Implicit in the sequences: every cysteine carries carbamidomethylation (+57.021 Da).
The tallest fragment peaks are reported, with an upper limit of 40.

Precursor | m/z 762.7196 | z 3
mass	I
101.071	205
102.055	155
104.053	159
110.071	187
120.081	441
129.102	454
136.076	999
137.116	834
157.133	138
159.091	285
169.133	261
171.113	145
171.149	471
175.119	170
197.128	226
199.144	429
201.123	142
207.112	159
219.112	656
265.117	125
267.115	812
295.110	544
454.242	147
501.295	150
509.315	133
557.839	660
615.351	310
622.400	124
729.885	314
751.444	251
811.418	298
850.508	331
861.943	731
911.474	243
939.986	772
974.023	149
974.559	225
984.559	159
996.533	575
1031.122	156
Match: YMIGVTYGGDDIPLSPYRIR
Conf.: highly likely, 90%
Modifications: none; Formula: C104H160N26O30S; Bonds covered: 10 of 19; Protein's organism: Homo sapiens; Observed mass: 2285.137 Da; Residues the ladder does not order: Y1-M2, G8-D10, P13-I19
Assigned peaks: 104.05 [imm M]; 136.08 [imm Y]; 171.11 [int. IG]; 175.12 [y1]; 201.12 [int. VT]; 265.12 [int. TY]; 267.12 [a2]; 295.11 [b2]; 501.30 [y8++]; 557.84 [y9++]; 615.35 [y10++]; 729.89 [y13++]; 811.42 [y14++]; 861.94 [y15++]; 911.47 [y16++]; 939.99 [y17++]; 984.56 [y8-NH3]; 996.53 [y18++]

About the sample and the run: The sample was prepared from Homo sapiens. Conditions of this sample: material: cell lysate; method: SILAC, Q Exactive; silac pair: MCF-10A vs MCF-7. Proteins were subjected to digestion with trypsin. Frag. method: HCD.